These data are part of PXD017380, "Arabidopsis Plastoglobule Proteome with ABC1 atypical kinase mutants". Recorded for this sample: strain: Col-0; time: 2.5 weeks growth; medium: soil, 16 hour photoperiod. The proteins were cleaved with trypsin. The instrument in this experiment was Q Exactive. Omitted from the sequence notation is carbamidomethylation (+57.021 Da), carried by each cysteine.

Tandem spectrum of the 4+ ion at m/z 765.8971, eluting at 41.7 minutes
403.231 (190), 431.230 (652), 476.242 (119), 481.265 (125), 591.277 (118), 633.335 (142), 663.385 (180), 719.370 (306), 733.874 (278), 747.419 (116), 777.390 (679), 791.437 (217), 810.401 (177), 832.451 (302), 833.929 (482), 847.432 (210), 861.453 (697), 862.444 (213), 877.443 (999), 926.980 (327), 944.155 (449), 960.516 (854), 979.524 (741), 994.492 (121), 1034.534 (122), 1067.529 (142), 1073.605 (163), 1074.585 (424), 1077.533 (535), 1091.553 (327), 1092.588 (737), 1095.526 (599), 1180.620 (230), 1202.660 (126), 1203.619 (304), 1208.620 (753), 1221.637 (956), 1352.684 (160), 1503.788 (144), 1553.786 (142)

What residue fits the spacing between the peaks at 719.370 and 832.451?
They sit 113.081 apart, and that matches leucine or isoleucine (L/I) (residue mass 113.084).

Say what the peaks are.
[(476.242, "y4"), (591.277, "y5"), (719.370, "y6"), (832.451, "y7"), (979.524, "y8"), (1092.588, "y9"), (1221.637, "y10"), (1352.684, "y11"), (733.874, "y12++"), (1553.786, "y13"), (777.390, "y13++"), (833.929, "y14++"), (877.443, "y15++"), (926.980, "y16++"), (944.155, "y24+++"), (810.401, "b6"), (994.492, "b8"), (1095.526, "b9"), (1208.620, "b10"), (862.444, "b22+++"), (481.265, "y8-H2O++"), (1074.585, "y9-H2O"), (1203.619, "y10-H2O"), (1077.533, "b9-H2O"), (1180.620, "a10")]

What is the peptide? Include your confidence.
{"VMFERFPSTLVSLSNMEIFIKDNNTK": "99%"}

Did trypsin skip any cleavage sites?
n = 2; after R5 and K21.

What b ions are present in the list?
b6, b8, b9, b10 and b22.

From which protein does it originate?
Probable plastid-lipid-associated protein 9, chloroplastic (PAP9, Q9M2P7), residues 149 to 174 (other genes whose proteins hold it: 2).

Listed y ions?
y4, y5, y6, y7, y8, y9, y10, y11, y12, y13, y14, y15, y16 and y24.